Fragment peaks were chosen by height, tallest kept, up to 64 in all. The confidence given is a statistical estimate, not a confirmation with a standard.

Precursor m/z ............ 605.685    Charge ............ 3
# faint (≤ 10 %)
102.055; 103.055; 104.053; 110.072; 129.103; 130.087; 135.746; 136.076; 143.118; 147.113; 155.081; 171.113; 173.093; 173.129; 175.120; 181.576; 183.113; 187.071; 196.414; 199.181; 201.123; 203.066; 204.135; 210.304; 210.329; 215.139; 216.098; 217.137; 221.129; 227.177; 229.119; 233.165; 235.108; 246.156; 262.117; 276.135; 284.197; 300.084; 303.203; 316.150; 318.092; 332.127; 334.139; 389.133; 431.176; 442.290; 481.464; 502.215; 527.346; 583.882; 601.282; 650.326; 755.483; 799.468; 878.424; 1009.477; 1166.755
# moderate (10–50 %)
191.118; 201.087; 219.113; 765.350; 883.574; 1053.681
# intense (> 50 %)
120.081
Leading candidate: FADSDLIGLPIRITVGK
Match confidence: 99%
Also possible: -
Matched intensity: 69%
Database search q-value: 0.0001
Protein: Proline--tRNA ligase (proS, O31755)
Position in protein: 516-532
Taxon: Bacillus subtilis
Observed mass: 1814.033 Da
Residues whose order the peaks leave open: F1-A2, S4-L6, G8-L9, P10-T14
Fragment ions:
ion	m/z
y1	147.113
y2	204.135
y3	303.203
y8	883.574
y8++	442.290
y10	1053.681
y10++	527.346
y11	1166.755
y11++	583.882
b2	219.113
b3	334.139
y1-H2O	129.103
y1-NH3	130.087
a2	191.118
IG-CO internal	143.118
IG internal	171.113
TV-CO internal	173.129
TV-H2O internal	183.113
AD internal	187.071
LI-CO internal	199.181
TV internal	201.123
DS internal	203.066
IT internal	215.139
LI internal	227.177
DL internal	229.119
LIG internal	284.197
DSD-H2O internal	300.084
SDL internal	316.150
DSD internal	318.092
ADSD internal	389.133
DSDL internal	431.176
F immonium	120.081

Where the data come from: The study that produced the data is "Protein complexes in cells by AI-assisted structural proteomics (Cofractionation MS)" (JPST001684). Material from Bacillus subtilis subsp. subtilis str. 168 was analysed. Experimental condition: strain: 168. Digestion enzyme: trypsin. Instrument used: Q Exactive.